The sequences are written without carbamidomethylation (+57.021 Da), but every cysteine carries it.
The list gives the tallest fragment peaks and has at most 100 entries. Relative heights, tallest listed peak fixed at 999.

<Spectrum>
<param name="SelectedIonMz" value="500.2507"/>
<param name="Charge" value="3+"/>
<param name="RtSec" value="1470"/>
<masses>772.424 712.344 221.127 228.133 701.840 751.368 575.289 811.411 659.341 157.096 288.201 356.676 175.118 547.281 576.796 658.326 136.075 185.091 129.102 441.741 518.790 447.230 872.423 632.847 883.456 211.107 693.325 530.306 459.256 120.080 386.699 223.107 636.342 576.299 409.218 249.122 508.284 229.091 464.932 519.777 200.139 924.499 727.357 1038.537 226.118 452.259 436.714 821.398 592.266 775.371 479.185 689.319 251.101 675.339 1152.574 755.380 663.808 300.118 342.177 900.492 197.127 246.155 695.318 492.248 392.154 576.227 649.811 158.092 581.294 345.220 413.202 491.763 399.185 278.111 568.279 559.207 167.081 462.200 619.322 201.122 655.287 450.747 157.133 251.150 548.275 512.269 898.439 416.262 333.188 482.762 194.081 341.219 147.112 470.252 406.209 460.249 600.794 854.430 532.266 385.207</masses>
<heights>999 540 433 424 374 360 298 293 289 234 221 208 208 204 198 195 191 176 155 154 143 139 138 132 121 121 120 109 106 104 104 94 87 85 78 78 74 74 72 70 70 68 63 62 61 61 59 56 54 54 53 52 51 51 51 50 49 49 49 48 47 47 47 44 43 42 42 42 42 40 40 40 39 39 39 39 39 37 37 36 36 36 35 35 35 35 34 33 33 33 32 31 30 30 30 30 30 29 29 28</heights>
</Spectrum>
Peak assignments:
175.118 → y1
288.201 → y2
460.249 → y4
547.281 → y5
675.339 → y6
386.699 → y7^2
197.127 → b2
399.185 → b4
512.269 → b5
727.357 → b7
158.092 → y1-NH3
581.294 → b6-H2O
Top hit: VPSDISQPQSGDLR
How sure: good, 90%
Runners-up: none close
PTMs: none | Precursor error: -8.0 ppm | Intensity explained: 10% | Observed mass: 1497.730 Da | Order not shown by the fragments: V1-P2, S3-D4, S6-Q7, G11-D12

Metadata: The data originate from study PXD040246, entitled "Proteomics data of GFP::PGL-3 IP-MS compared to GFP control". The sample was taken from Caenorhabditis elegans. For digestion, trypsin was used. Fragmentation: HCD; instrument: Orbitrap Exploris 480.